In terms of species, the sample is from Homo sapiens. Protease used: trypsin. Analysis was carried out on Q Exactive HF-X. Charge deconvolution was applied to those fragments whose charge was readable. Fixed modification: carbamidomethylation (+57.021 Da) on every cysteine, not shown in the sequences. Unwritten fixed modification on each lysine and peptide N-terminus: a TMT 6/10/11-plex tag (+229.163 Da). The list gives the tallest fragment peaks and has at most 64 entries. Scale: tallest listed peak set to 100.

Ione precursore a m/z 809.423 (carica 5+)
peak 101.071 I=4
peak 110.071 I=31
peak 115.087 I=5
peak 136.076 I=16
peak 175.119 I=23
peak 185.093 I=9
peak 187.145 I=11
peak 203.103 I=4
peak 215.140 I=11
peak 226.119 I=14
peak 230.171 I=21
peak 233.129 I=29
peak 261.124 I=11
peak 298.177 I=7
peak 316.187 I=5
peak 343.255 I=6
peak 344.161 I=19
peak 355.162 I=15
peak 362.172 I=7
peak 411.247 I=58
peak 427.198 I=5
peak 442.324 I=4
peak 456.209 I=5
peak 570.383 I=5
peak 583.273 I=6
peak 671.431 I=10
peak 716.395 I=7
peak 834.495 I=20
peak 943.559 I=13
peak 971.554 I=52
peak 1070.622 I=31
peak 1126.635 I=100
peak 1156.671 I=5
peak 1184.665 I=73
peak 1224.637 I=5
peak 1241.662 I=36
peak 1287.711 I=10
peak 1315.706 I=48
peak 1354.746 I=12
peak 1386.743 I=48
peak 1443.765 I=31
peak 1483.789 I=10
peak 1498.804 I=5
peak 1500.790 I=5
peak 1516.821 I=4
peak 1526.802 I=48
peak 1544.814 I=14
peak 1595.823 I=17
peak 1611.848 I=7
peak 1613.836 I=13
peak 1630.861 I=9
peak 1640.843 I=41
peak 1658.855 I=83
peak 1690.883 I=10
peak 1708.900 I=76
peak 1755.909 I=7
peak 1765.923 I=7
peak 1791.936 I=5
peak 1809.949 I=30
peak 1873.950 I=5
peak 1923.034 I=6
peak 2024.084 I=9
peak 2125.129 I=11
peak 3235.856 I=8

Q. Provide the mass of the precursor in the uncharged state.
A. The neutral mass is 4042.079 Da, from (m/z − 1.00728) × 5.

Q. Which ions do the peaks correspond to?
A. [(175.119, "y1+"), (411.247, "y3+"), (1126.635, "y7+"), (1241.662, "y8+"), (1354.746, "y9+"), (1483.789, "y10+"), (1611.848, "y11+"), (1708.900, "y12+"), (1809.949, "y13+"), (1923.034, "y14+"), (2024.084, "y15+"), (2125.129, "y16+"), (343.255, "b1+"), (442.324, "b2+"), (570.383, "b3+"), (671.431, "b4+"), (834.495, "b5+"), (971.554, "b6+"), (1070.622, "b7+"), (1184.665, "b8+"), (1315.706, "b9+"), (1386.743, "b10+"), (1443.765, "b11+"), (1544.814, "b12+"), (1658.855, "b13+"), (1755.909, "b14+"), (1224.637, "y8-NH3+"), (1690.883, "y12-H2O+"), (1791.936, "y13-H2O+"), (1526.802, "b12-H2O+"), (1640.843, "b13-H2O+"), (943.559, "a6+"), (1156.671, "a8+"), (1287.711, "a9+"), (1516.821, "a12+"), (1630.861, "a13+"), (185.093, "internal TT-H2O"), (187.145, "internal TI-CO"), (203.103, "internal TT"), (215.140, "internal TI"), (226.119, "internal PQ"), (233.129, "internal PY-CO"), (261.124, "internal PY"), (298.177, "internal TTI-H2O"), (316.187, "internal TTI"), (344.161, "internal PYT-H2O"), (355.162, "internal PQE"), (362.172, "internal PYT"), (456.209, "internal TPQE"), (583.273, "internal PQEIN(+0.98)"), (716.395, "internal N(+0.98)GKW"), (101.071, "Q immonium"), (110.071, "H immonium"), (136.076, "Y immonium"), (230.171, "cleaved tag")]

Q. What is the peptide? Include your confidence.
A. IVQTYHVNMAGTNPYTTITPQEIN(+0.98)GKWDHVR [99%]

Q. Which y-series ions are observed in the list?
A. y1, y3, y7, y8, y9, y10, y11, y12, y13, y14, y15 and y16.